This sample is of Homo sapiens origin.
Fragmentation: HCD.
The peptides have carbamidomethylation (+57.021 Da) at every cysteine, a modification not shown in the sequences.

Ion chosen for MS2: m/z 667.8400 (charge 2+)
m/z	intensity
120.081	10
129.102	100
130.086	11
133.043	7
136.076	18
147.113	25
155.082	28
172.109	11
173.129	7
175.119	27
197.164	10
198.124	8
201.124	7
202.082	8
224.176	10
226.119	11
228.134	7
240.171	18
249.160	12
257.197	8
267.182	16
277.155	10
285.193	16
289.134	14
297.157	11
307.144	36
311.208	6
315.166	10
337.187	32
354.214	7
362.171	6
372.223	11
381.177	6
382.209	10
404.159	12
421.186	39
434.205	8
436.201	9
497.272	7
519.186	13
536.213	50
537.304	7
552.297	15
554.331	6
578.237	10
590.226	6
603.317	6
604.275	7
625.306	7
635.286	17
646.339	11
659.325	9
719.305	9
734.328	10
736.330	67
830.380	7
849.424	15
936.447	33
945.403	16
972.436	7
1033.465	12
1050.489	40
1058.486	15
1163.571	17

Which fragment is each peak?
147.113 y1 +K; 307.144 y2 +C; 421.186 y3 +N; 536.213 y4 +D; 635.286 y5 +V; 736.330 y6 +T; 936.447 y8 +SI; 1050.489 y9 +N; 1163.571 y10 +I; 172.109 b1 +[Carbamyl]-K; 285.193 b2 +I; 129.102 y1-H2O; 130.086 y1-NH3; 289.134 y2-H2O; 404.159 y3-NH3; 519.186 y4-NH3; 719.305 y6-NH3; 1033.465 y9-NH3; 267.182 b2-H2O; 382.209 b3-NH3; 257.197 a2; 659.325 precursor-NH3++; 173.129 int(SI-CO); 201.124 int(SI); 202.082 int(NS); 228.134 int(IN); 297.157 int(INS-H2O); 315.166 int(INS); 133.043 immonium C(cam)

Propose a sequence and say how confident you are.
[Carbamyl]-KINSITVDNCK, 0.99

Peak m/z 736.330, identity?
m/z 736.330 is labelled y6, which refers to the last 6 residues (TVDNCK), charge 1+.